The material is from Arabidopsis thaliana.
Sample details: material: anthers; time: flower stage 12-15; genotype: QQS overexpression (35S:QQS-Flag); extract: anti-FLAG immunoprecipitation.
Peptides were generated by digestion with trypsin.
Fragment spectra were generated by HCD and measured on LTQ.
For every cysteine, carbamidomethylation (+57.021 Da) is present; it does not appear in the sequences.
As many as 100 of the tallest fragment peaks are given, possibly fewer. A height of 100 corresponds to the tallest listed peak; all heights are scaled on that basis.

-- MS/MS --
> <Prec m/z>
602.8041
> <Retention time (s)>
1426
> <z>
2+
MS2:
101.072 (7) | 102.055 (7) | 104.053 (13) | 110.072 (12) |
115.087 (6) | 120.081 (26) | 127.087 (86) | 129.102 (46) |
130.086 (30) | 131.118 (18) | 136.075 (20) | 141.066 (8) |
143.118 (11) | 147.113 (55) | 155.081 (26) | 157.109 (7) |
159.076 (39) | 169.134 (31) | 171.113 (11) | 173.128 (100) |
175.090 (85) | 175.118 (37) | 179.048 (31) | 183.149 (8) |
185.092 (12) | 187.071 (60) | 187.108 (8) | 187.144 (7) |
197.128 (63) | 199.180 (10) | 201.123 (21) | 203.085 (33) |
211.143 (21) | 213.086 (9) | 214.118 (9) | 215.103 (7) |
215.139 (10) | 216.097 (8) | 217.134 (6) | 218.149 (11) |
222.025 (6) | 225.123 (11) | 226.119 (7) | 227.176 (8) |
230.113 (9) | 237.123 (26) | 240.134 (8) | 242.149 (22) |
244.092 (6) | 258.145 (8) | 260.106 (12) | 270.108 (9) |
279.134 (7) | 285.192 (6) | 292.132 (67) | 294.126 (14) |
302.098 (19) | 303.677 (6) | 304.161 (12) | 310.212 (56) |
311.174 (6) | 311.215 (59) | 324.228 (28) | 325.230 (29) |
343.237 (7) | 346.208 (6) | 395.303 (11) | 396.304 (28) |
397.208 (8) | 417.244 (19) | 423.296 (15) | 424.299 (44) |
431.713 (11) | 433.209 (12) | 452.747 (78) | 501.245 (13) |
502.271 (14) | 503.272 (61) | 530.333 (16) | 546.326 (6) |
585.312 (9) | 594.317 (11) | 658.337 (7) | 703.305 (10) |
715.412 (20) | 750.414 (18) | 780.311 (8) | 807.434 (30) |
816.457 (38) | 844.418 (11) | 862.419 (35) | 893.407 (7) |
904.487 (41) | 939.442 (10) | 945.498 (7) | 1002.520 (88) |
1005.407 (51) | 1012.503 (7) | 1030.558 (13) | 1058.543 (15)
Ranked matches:
1. AMGETNALLER: 0.99
Mods: none; Calculated monoisotopic mass: 1203.5918 Da; Share of listed intensity explained: 18%; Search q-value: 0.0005; Precursor neutral mass: 1203.594 Da; Order not fixed by the main ion series: A1-M2, N6-A7
What each peak is: y1 175.118 | y2 304.161 | y3 417.244 | y4 530.333 | y6 715.412 | y7 816.457 | y8 945.498 | y9 1002.520 | b2 203.085 | b3 260.106 | y1-H2O 157.109 | a2 175.090 | immonium E 102.055 | immonium M 104.053
Probably co-isolated: DADPGFGSLQAK (2+, m/z 603.29): y1 147.113 | b2 187.071 | y2 218.149 | b3 302.098 | y3 346.208 | y5 546.326 | y7 750.414 | y8 807.434 | y9 904.487